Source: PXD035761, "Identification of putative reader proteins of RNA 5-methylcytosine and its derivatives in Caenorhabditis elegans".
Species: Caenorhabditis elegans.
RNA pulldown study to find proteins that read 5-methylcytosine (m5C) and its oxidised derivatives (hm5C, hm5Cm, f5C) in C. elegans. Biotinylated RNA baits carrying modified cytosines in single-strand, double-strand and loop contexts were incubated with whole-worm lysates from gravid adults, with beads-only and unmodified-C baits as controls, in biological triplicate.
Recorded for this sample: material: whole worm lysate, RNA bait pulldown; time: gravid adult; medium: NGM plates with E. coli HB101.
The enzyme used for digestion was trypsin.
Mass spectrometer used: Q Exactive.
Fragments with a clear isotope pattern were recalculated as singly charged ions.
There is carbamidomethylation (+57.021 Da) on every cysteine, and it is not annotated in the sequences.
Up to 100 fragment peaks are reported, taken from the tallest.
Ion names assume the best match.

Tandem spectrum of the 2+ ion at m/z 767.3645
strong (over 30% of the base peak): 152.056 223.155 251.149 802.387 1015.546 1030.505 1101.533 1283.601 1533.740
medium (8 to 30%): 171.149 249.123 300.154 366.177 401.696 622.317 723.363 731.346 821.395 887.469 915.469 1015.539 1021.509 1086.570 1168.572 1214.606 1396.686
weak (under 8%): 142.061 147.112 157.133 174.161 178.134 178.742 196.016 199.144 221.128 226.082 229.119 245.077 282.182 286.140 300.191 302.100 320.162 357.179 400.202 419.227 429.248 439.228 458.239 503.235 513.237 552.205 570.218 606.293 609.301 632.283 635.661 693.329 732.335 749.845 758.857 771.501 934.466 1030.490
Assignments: 732.335 [y(7)] | 503.235 [b(4)] | 632.283 [b(5) +E] | 731.346 [b(6) +V] | 802.387 [b(7) +A] | 401.696 [b(7) 2+] | 915.469 [b(8) +I] | 458.239 [b(8) 2+] | 1030.505 [b(9) +D] | 1101.533 [b(10) +A] | 1214.606 [b(11) +L] | 245.077 [y(2)-H2O] | 302.100 [y(3)-H2O] | 887.469 [a(8)] | 758.857 [precursor-NH3 2+] | 286.140 [int. LGD] | 300.154 [int. EVA]
Interpretation: RMSQEVAIDALGDE 0.99
PTMs: none
Chemical formula: C62H104N18O25S
Theoretical neutral mass: 1532.7141 Da
Precursor mass error: +0.2 ppm
Matched intensity: 26%
Cleavages seen: 8 of 13
Source protein: Small ribosomal subunit protein eS6 (rps-6, Q9NEN6)
Location: 31-44